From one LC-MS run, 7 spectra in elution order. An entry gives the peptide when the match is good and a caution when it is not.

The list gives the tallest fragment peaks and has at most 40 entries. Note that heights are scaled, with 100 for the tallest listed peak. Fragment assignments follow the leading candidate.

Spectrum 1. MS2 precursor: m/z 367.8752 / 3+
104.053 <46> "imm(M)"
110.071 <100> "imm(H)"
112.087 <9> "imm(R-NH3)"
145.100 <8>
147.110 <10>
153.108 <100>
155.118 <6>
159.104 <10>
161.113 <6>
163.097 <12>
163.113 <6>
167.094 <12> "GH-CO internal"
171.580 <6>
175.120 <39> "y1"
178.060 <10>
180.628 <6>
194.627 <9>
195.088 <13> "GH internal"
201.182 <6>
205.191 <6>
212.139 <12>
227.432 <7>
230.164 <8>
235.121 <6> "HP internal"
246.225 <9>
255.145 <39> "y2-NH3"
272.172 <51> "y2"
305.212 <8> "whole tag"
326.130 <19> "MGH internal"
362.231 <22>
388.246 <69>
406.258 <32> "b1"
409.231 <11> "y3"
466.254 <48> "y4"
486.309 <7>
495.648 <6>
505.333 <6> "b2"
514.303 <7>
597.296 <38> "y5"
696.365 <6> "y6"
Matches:
1. [+304.2054]-TVMGHPR, very likely

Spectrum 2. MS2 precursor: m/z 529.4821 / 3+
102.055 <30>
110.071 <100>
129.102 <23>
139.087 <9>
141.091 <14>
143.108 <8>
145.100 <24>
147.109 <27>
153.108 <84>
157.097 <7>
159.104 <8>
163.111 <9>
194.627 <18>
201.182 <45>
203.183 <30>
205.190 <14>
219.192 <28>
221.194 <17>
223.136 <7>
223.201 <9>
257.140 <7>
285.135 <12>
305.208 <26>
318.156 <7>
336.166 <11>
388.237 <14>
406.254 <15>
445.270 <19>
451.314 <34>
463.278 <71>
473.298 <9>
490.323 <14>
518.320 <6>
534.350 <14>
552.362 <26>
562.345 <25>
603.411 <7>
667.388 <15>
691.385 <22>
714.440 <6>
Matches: unidentified

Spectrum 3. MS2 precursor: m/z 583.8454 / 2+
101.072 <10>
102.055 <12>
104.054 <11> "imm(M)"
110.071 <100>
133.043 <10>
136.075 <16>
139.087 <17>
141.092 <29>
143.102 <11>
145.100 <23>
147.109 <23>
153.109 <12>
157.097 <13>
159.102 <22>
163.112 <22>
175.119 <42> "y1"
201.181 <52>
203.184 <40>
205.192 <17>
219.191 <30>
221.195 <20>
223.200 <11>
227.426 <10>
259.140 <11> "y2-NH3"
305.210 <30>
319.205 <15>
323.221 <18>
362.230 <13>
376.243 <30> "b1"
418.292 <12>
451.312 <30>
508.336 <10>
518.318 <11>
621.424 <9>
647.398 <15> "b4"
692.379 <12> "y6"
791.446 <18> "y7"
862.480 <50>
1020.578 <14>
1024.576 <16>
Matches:
1. [+304.2054]-AVTAIMTR, likely

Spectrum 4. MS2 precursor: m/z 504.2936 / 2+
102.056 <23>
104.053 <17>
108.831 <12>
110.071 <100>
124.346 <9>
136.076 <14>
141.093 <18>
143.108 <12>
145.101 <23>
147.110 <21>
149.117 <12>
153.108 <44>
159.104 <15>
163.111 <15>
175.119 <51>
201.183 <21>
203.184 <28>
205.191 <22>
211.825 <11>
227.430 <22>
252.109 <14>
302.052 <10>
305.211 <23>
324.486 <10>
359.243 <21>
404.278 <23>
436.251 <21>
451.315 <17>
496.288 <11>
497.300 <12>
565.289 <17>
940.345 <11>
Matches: unidentified

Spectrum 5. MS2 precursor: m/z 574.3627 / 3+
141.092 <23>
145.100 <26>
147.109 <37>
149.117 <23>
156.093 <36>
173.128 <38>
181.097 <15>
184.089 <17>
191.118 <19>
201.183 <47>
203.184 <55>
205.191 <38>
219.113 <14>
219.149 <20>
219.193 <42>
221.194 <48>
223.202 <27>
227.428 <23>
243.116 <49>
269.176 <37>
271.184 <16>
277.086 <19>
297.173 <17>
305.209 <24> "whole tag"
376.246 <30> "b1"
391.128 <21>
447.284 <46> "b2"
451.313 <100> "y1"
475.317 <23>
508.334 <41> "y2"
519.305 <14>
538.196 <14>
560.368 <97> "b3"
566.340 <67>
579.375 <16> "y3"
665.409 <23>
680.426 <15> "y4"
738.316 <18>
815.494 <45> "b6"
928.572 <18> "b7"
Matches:
1. [+304.2054]-AALPTGLLTAGK[+304.2054], near certain

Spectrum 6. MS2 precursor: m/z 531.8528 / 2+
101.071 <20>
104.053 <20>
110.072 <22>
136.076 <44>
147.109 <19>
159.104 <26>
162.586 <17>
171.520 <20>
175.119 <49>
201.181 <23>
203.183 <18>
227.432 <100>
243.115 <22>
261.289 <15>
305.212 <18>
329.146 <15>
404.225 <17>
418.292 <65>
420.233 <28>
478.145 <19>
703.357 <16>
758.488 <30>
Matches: no reliable match

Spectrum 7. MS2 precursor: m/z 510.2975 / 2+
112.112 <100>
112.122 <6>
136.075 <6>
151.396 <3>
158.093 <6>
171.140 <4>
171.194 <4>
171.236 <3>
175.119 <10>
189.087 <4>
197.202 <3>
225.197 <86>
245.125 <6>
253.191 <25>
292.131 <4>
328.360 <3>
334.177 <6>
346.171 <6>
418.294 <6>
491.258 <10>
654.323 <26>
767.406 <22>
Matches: unknown

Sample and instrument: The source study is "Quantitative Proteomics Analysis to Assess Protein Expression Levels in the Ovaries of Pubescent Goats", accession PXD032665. Species: Capra hircus. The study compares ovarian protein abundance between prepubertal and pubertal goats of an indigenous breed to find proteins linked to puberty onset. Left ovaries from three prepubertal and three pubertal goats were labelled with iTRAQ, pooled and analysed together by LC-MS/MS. Sample details: strain: Anhui white goat; material: ovary; itraq mix: prepubertal and pubertal ovaries. Proteins were subjected to digestion with trypsin. Acquired on Q Exactive HF.